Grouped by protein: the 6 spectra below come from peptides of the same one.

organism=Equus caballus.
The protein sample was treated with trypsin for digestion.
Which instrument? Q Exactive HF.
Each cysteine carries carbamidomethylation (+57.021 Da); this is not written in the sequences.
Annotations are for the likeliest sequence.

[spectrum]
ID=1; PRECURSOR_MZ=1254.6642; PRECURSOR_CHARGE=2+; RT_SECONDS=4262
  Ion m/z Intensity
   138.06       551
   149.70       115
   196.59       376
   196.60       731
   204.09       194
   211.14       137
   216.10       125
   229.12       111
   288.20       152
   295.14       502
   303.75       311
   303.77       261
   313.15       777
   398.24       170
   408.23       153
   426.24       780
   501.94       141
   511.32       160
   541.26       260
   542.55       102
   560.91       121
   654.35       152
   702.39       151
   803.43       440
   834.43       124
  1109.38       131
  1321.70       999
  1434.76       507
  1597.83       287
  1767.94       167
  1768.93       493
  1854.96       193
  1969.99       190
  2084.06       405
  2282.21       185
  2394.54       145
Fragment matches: 211.14 is b2; 288.20 is y2; 295.14 is internal PSQ-H2O; 313.15 is internal PSQ; 398.24 is a4; 408.23 is b4-H2O; 426.24 is b4; 541.26 is internal PSQID; 654.35 is b6; 702.39 is y6; 803.43 is y7; 1321.70 is y12; 1434.76 is y13; 1597.83 is y14; 1767.94 is y16; 1854.96 is y17; 1969.99 is y18
Best hit: IPSQIDSGLYLGANYLTATQNLR
ID confidence: high
Other contenders: none

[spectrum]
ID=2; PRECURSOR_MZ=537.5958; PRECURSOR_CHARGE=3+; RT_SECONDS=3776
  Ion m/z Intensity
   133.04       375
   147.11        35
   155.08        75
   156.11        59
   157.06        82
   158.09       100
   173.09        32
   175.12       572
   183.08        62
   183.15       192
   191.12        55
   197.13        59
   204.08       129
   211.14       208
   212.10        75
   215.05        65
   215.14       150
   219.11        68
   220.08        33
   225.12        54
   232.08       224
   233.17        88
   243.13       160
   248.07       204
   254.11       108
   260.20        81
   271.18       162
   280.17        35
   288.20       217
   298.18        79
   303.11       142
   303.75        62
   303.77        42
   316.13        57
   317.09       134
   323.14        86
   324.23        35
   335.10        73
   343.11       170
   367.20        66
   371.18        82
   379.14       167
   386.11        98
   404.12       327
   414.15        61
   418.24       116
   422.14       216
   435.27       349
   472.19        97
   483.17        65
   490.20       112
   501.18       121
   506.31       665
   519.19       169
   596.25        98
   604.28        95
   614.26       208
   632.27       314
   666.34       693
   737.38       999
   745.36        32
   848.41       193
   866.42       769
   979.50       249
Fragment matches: 133.04 is a1; 158.09 is y1-NH3; 175.12 is y1; 183.15 is internal PL-CO; 191.12 is internal AF-CO; 204.08 is internal AC-CO; 211.14 is internal PL; 215.14 is internal LE-CO; 219.11 is internal AF; 220.08 is a2; 225.12 is internal LE-H2O; 232.08 is internal AC; 243.13 is internal LE; 248.07 is b2; 271.18 is y2-NH3; 280.17 is internal SPL-H2O; 288.20 is y2; 298.18 is internal SPL; 303.11 is internal ACA; 317.09 is b3-H2O; 324.23 is internal PLL; 335.10 is b3; 379.14 is internal CAF; 404.12 is b4-H2O; 418.24 is y3-NH3; 422.14 is b4; 435.27 is y3; 501.18 is b5-H2O; 506.31 is y4; 519.19 is b5; 604.28 is a6; 614.26 is b6-H2O; 632.27 is b6; 666.34 is y5; 737.38 is y6; 745.36 is b7; 848.41 is y7-H2O; 866.42 is y7; 979.50 is y8
Best hit: CSSSPLLEACAFLR
ID confidence: high
Other contenders: none

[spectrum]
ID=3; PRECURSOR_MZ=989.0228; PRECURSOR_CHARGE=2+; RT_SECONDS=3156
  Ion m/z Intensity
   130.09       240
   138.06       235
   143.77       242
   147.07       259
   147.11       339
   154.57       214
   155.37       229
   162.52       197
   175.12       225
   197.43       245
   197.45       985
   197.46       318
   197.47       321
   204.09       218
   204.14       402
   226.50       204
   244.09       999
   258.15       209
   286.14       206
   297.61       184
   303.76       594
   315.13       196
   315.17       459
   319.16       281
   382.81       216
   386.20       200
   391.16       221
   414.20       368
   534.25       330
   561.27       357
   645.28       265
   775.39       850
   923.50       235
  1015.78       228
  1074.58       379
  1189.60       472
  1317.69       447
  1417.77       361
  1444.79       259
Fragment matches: 130.09 is y1-NH3; 147.11 is y1; 204.14 is y2; 244.09 is b3; 286.14 is internal DVA; 319.16 is y3; 386.20 is a5; 414.20 is b5; 534.25 is y5; 561.27 is b6; 645.28 is y6-NH3; 775.39 is y7; 1074.58 is y10; 1189.60 is y11; 1317.69 is y12
Best hit: AGDVAFVKDVTVLQNTDGK
ID confidence: high
Other contenders: none

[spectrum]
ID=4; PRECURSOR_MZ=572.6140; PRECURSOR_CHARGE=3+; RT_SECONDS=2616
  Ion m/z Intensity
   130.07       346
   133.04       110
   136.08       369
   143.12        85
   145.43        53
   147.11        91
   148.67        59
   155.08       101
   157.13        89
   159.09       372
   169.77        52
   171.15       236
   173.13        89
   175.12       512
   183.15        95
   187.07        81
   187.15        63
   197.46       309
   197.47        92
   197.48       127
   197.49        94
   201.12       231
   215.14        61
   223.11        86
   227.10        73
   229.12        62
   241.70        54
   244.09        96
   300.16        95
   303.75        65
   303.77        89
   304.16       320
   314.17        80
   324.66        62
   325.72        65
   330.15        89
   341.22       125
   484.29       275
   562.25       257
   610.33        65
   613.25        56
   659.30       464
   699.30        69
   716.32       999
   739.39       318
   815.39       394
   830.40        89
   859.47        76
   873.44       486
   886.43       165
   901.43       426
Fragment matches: 133.04 is C(cam) immonium; 155.08 is internal GP; 159.09 is W immonium; 175.12 is y1; 227.10 is internal PE; 304.16 is y2; 330.15 is y5++; 484.29 is b4; 562.25 is y4; 659.30 is y5; 699.30 is y6-NH3; 716.32 is y6; 815.39 is y7; 830.40 is b6; 873.44 is a7; 886.43 is y8; 901.43 is b7
Best hit: ERVVWCAVGPEEER
ID confidence: high
Other contenders: none

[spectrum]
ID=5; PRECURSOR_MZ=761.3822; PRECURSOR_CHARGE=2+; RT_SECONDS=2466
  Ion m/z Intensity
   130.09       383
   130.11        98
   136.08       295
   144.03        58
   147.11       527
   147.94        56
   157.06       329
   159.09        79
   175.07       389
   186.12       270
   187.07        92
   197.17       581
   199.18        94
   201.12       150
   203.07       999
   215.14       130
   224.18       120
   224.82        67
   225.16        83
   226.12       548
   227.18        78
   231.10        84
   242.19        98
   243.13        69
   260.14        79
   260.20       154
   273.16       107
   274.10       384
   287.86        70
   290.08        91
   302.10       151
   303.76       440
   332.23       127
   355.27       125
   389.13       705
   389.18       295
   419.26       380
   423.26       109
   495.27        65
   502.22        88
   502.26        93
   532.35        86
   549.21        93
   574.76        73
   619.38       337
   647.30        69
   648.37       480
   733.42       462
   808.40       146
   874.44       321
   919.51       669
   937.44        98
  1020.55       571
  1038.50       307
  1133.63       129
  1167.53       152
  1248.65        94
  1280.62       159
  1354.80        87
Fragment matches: 130.09 is y1-NH3; 147.11 is y1; 159.09 is W immonium; 175.07 is a2; 186.12 is internal GK; 187.07 is internal DA; 201.12 is internal SL; 203.07 is b2; 215.14 is internal LT; 273.16 is internal SGK; 274.10 is b3; 302.10 is internal DAD; 332.23 is y3; 389.13 is b4; 419.26 is y4; 502.22 is b5; 502.26 is y9-NH3++; 532.35 is y5; 619.38 is y6; 733.42 is y7; 919.51 is y8; 1020.55 is y9; 1133.63 is y10; 1248.65 is y11
Best hit: SDADLTWNSLSGKK
ID confidence: high
Other contenders: none

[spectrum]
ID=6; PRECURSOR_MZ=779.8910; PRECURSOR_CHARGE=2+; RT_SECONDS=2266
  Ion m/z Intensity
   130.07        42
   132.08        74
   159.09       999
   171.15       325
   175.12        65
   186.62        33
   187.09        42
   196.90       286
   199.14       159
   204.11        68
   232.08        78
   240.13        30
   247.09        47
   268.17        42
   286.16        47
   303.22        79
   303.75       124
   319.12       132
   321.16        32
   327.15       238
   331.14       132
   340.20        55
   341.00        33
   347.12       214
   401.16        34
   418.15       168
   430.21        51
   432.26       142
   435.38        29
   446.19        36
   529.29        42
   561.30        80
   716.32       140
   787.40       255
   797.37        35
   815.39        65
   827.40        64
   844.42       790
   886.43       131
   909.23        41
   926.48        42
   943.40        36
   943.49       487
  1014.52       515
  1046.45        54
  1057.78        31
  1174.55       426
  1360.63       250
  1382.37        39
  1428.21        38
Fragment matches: 159.09 is W immonium; 171.15 is a2; 199.14 is b2; 232.08 is internal CA; 286.16 is internal VW; 303.22 is y2; 319.12 is internal WC-CO; 331.14 is internal CAV; 347.12 is internal WC; 418.15 is internal WCA; 432.26 is y3; 446.19 is internal VWC; 561.30 is y4; 787.40 is y6; 827.40 is y7-NH3; 844.42 is y7; 943.49 is y8; 1014.52 is y9; 1174.55 is y10; 1360.63 is y11
Best hit: VVWCAVGPEEERK
ID confidence: high
Other contenders: none

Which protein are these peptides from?
Lactotransferrin (LTF, O77811).

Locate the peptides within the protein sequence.
IPSQIDSGLYLGANYLTATQNLR (316-338), ERVVWCAVGPEEER (349-362), VVWCAVGPEEERK (351-363), SDADLTWNSLSGKK (448-461), AGDVAFVKDVTVLQNTDGK (543-561), CSSSPLLEACAFLR (681-694).

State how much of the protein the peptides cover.
The covered part amounts to 85 of 695 residues (12%).